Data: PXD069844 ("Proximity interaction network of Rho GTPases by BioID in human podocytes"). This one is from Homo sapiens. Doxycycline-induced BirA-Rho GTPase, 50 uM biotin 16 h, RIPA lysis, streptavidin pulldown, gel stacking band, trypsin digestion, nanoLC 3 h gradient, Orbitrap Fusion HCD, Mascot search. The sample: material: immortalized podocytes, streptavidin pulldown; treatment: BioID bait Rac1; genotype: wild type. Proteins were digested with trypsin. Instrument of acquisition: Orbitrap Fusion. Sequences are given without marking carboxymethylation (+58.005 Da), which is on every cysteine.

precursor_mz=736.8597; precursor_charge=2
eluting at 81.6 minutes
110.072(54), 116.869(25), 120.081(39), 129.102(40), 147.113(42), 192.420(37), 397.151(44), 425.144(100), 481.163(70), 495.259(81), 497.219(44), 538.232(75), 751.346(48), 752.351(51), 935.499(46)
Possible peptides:
* [+27.9949]-GDSHLNVQVSNFK (confidence 20%)
* GDS[+27.9949]HLNVQVSNFK (confidence 15%)
Positional isomers that this scan does not fully resolve.
Labelled peaks for the first candidate:
425.144 → b4
495.259 → y4
538.232 → b5
110.072 → Imm-H
751.346 → b7
935.499 → y8
397.151 → a4
147.113 → y1
129.102 → y1-H2O
120.081 → Imm-F